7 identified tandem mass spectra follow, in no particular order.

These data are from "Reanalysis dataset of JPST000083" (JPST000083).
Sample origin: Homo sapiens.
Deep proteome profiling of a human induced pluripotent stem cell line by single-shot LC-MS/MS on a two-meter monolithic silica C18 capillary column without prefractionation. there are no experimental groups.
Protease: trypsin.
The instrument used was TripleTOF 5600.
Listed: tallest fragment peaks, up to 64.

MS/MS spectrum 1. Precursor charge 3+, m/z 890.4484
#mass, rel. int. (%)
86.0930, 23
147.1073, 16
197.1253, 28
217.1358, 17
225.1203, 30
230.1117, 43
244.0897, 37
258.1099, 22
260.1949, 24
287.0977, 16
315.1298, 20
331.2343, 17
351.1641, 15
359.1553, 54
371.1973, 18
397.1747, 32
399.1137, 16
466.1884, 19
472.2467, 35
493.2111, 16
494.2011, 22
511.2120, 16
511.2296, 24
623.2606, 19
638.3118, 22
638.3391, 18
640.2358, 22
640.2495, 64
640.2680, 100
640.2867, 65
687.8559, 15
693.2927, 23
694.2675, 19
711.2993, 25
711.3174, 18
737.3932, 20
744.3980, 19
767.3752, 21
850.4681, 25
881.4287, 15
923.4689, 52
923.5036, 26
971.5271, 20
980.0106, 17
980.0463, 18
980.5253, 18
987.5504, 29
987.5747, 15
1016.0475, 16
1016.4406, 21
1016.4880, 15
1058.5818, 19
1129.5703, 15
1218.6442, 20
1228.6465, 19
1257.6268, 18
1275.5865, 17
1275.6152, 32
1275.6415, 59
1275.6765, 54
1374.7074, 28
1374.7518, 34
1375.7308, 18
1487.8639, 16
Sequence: [-17.0265]-QLGDNEAITQEIVGC[+57.0215]AHLENYALK
Match confidence: firm, 99%
Assignments:
  260.1949 y2
  331.2343 y3
  737.3932 y6
  850.4681 y7
  987.5504 y8
  1058.5818 y9
  1275.6152 y11
  638.3118 y11^2
  1374.7074 y12
  687.8559 y12^2
  744.3980 y13^2
  923.4689 y16^2
  980.0106 y17^2
  225.1203 b2
  397.1747 b4
  511.2120 b5
  640.2495 b6
  711.2993 b7
  1257.6268 y11-H2O
  493.2111 b5-H2O
  494.2011 b5-NH3
  693.2927 b7-H2O
  694.2675 b7-NH3
  197.1253 a2
  315.1298 internal NEA
  371.1973 internal QEI
  472.2467 internal ITQE

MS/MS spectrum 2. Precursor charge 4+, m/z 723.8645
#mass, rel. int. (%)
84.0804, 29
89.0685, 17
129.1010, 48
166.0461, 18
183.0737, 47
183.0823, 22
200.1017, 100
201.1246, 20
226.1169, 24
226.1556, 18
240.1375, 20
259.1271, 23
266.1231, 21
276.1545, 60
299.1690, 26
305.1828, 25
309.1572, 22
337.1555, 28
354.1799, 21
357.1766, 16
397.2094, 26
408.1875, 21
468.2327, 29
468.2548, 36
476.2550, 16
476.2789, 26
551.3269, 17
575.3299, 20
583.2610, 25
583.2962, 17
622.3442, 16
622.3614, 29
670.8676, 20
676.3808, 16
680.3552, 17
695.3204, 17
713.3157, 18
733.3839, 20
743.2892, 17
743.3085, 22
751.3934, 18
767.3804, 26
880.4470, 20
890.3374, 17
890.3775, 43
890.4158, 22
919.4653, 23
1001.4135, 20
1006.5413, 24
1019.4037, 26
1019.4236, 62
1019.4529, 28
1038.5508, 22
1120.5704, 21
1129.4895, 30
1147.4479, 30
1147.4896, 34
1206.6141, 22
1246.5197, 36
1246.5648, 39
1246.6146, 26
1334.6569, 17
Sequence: AQGPAASAEEPKPVEAPAANSDQTVTVKE
Match confidence: good, 90%
Assignments:
  276.1545 y2
  476.2789 y4
  575.3299 y5
  676.3808 y6
  919.4653 y8
  1120.5704 y10
  200.1017 b2
  354.1799 b4
  767.3804 b16^2
  259.1271 y2-NH3
  183.0737 b2-NH3
  337.1555 b4-NH3
  408.1875 b5-NH3
  226.1169 internal GPA
  397.2094 internal PVEA
  84.0804 imm. K-NH3

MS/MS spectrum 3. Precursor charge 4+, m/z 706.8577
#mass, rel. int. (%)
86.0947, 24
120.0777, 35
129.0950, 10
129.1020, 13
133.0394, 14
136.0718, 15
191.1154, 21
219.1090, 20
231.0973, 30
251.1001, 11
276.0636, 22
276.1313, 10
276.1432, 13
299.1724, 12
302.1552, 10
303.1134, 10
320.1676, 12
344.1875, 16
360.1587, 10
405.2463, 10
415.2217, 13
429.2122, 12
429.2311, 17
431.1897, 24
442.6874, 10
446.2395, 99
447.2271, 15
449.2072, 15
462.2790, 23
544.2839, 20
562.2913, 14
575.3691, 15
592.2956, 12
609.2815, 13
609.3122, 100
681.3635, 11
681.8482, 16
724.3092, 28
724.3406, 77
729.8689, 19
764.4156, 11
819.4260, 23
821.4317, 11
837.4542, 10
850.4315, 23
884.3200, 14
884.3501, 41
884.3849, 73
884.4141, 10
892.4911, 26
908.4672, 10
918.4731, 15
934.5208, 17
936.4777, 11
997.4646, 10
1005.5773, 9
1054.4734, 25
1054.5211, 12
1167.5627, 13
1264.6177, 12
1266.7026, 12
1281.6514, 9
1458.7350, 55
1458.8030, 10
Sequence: AFTELFQVAC[+57.0215]AKPPPLGLC[+57.0215]DYPSSR
Match confidence: good, 90%
Assignments:
  446.2395 y4
  609.3122 y5
  724.3406 y6
  884.3501 y7
  442.6874 y7^2
  997.4646 y8
  1054.4734 y9
  1264.6177 y11
  1458.7350 y13
  729.8689 y13^2
  320.1676 b3
  449.2072 b4
  562.2913 b5
  936.4777 b8
  1167.5627 b10
  429.2122 y4-NH3
  302.1552 b3-H2O
  431.1897 b4-H2O
  544.2839 b5-H2O
  819.4260 b7-H2O
  918.4731 b8-H2O
  191.1154 a2
  299.1724 internal QVA
  303.1134 internal AC[+57.0215]A
  344.1875 internal TEL
  462.2790 internal PPPLG
  86.0947 imm. L/I

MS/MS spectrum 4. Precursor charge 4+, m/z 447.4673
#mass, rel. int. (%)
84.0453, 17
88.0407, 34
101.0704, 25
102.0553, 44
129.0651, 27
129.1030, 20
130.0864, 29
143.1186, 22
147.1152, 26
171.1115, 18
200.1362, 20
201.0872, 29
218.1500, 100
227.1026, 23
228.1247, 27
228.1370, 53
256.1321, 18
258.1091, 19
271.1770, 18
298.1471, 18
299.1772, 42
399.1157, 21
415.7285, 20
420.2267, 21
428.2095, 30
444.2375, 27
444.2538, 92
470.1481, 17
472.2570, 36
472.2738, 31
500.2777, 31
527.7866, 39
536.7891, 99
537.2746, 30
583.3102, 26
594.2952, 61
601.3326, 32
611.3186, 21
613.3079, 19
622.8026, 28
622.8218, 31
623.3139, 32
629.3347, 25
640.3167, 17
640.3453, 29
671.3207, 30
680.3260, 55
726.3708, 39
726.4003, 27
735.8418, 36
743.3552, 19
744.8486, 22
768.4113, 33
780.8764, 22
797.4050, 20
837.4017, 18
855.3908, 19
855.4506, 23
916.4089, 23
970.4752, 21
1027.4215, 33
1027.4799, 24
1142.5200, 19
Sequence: GAVAEDGDELRTEPEAK
Match confidence: firm, 99%
Assignments:
  147.1152 y1
  218.1500 y2
  444.2375 y4
  415.7285 y7^2
  472.2570 y8^2
  536.7891 y9^2
  594.2952 y10^2
  622.8026 y11^2
  680.3260 y12^2
  744.8486 y13^2
  129.0651 b2
  228.1370 b3
  299.1772 b4
  428.2095 b5
  129.1030 y1-H2O
  130.0864 y1-NH3
  527.7866 y9-H2O^2
  671.3207 y12-H2O^2
  735.8418 y13-H2O^2
  101.0704 a2
  200.1362 a3
  271.1770 a4
  143.1186 internal AV-CO
  171.1115 internal AV
  201.0872 internal AE
  227.1026 internal EP
  84.0453 imm. E-H2O
  88.0407 imm. D
  102.0553 imm. E

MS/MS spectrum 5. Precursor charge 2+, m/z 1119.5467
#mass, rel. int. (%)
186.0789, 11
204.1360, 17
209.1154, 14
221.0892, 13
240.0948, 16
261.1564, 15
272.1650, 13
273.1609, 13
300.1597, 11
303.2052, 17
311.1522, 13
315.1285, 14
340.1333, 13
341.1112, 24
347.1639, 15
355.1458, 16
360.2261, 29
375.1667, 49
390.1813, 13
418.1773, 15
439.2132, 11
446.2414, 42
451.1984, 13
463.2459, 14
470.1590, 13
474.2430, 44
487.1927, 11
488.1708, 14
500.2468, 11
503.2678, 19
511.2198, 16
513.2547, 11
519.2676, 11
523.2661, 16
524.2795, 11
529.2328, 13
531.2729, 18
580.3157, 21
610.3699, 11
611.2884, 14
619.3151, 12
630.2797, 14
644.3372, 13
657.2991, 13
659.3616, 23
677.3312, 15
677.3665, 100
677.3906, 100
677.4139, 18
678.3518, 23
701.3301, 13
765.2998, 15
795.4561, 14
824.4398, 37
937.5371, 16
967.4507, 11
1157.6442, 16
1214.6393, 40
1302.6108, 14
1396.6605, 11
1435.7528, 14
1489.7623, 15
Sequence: LGEQGGDFGYGGYLFPGYGVGK
Match confidence: good, 90%
Assignments:
  204.1360 y2
  303.2052 y3
  360.2261 y4
  580.3157 y6
  677.3665 y7
  824.4398 y8
  937.5371 y9
  1214.6393 y12
  300.1597 b3
  657.2991 b7
  272.1650 a3
  474.2430 internal PGYGV

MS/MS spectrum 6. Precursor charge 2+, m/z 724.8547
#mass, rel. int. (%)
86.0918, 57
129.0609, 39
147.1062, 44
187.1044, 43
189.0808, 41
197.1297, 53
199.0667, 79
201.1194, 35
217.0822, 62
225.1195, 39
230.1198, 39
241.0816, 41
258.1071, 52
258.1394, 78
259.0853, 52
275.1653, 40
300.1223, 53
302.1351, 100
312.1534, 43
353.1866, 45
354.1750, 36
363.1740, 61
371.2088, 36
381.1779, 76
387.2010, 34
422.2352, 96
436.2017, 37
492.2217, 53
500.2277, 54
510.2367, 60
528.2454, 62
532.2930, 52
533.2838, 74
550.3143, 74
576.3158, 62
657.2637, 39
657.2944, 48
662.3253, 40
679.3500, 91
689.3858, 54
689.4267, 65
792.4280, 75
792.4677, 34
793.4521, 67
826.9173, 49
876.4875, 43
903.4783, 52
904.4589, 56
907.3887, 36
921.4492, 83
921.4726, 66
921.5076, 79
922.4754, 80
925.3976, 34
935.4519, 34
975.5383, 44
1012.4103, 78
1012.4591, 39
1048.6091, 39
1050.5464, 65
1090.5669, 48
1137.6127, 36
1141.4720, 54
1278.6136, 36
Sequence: [-17.0265]-QLSSEELEQFQK
Match confidence: firm, 99%
Assignments:
  275.1653 y2
  422.2352 y3
  679.3500 y5
  792.4280 y6
  921.4726 y7
  225.1195 b2
  312.1534 b3
  657.2637 b6
  258.1394 y2-NH3
  662.3253 y5-NH3
  904.4589 y7-NH3
  381.1779 b4-H2O
  197.1297 a2

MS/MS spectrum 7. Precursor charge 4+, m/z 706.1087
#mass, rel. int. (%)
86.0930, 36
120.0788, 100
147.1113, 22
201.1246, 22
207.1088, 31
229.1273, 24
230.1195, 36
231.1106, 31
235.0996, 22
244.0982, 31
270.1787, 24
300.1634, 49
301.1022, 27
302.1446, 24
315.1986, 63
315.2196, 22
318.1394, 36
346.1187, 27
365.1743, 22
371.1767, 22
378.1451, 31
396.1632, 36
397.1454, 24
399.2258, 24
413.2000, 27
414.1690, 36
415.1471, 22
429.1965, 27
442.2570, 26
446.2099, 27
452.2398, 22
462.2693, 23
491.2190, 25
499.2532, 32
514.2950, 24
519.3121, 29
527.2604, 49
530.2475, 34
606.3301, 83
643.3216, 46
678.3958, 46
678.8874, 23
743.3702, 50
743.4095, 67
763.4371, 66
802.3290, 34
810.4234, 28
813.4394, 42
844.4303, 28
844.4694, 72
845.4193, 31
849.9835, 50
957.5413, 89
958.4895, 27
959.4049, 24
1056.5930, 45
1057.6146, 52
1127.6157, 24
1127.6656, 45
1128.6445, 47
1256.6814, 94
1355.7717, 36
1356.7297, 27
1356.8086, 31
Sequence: ENSTLNC[+57.0215]ASFTAGIVEAVLTHSGFPAK
Match confidence: good, 90%
Assignments:
  147.1113 y1
  315.1986 y3
  462.2693 y4
  606.3301 y6
  743.3702 y7
  844.4303 y8
  1056.5930 y10
  1127.6157 y11
  1256.6814 y12
  763.4371 y15^2
  201.1246 y2-NH3
  414.1690 b4-H2O
  415.1471 b4-NH3
  959.4049 b9-H2O
  270.1787 internal GIV
  346.1187 internal NC[+57.0215]A
  399.2258 internal GIVE
  120.0788 imm. F